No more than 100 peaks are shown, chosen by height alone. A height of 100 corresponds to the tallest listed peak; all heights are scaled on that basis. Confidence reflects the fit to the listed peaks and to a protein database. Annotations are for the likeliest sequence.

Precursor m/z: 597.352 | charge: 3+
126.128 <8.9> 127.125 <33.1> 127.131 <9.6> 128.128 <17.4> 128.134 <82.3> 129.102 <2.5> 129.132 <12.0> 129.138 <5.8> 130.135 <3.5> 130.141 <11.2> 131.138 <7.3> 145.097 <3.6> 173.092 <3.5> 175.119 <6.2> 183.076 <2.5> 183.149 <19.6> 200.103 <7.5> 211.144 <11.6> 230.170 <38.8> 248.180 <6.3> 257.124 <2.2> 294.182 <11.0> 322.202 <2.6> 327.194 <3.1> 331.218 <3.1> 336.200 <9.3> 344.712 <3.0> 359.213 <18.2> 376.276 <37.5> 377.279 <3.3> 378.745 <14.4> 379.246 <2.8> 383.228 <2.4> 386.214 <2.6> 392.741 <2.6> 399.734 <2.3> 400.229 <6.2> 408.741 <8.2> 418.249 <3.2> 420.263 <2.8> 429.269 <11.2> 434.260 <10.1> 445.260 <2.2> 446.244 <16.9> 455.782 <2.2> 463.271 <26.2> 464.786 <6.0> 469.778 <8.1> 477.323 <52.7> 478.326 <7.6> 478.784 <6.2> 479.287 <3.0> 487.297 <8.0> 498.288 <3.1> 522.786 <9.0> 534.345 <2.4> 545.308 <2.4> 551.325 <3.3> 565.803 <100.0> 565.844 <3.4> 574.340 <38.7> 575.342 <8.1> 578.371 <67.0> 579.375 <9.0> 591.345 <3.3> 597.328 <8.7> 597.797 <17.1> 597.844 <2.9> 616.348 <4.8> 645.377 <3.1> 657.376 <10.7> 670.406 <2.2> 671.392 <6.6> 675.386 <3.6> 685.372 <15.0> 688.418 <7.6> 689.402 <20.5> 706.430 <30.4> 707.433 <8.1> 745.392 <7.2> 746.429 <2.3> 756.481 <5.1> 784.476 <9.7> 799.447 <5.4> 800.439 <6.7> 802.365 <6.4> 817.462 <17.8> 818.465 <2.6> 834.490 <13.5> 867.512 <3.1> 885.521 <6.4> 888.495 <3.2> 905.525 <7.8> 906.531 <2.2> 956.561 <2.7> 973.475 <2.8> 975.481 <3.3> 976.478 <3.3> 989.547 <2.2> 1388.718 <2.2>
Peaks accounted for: 126.128 tag reporter; 127.125 tag reporter; 127.131 tag reporter; 128.128 tag reporter; 128.134 tag reporter; 129.132 tag reporter; 129.138 tag reporter; 130.135 tag reporter; 130.141 tag reporter; 131.138 tag reporter; 145.097 internal TA-CO; 173.092 internal TA; 183.149 internal PL-CO; 200.103 internal AQ; 211.144 internal PL; 230.170 whole tag; 257.124 internal QQ; 327.194 b4-H2O++; 336.200 b4++; 344.712 y4-H2O++; 376.276 y1+; 377.279 y1+ 13C; 383.228 internal PLTA; 392.741 b5++; 408.741 y5-H2O++; 434.260 b6-H2O++; 469.778 b7-H2O++; 477.323 y2+; 478.326 y2+ 13C; 478.784 b7++; 479.287 b7++ 13C; 551.325 y8-H2O++; 574.340 b3+; 575.342 b3+ 13C; 578.371 y3+; 579.375 y3+ 13C; 591.345 prec-H2O+++; 671.392 b4+; 688.418 y4-H2O+; 689.402 y4-NH3+; 706.430 y4+; 707.433 y4+ 13C; 756.481 a5+; 784.476 b5+; 817.462 y5-NH3+; 818.465 y5-NH3+ 13C; 834.490 y5+; 867.512 b6-H2O+; 885.521 b6+; 888.495 y6-NH3+; 905.525 y6+; 906.531 y6+ 13C; 956.561 b7+; 989.547 y7-NH3+
Peptide matches:
1. ESK[+229.1629]PLTAQQTTK[+229.1629] 99%
Modifications: a TMT 6/10/11-plex tag on K3 and a TMT 6/10/11-plex tag on K12 | Formula: C72[13C]8H138N18[15N]2O25 | Calculated mass: 1789.0351 Da | Matched intensity: 65% | Bond coverage: 9 of 11 | Protein's organism: Homo sapiens | Observed mass: 1789.034 Da

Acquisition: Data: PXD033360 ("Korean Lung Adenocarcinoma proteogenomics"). Sample organism: Homo sapiens. Experimental condition: material: lung tissue; clinical group: never-smoker lung adenocarcinoma without EGFR or ALK alteration; extract: tryptic peptides, high-pH reversed-phase fraction, global proteome; fraction: 11. Proteolytic enzyme: trypsin. The mass spectrometer used was Q Exactive, with HCD as the fragmentation method.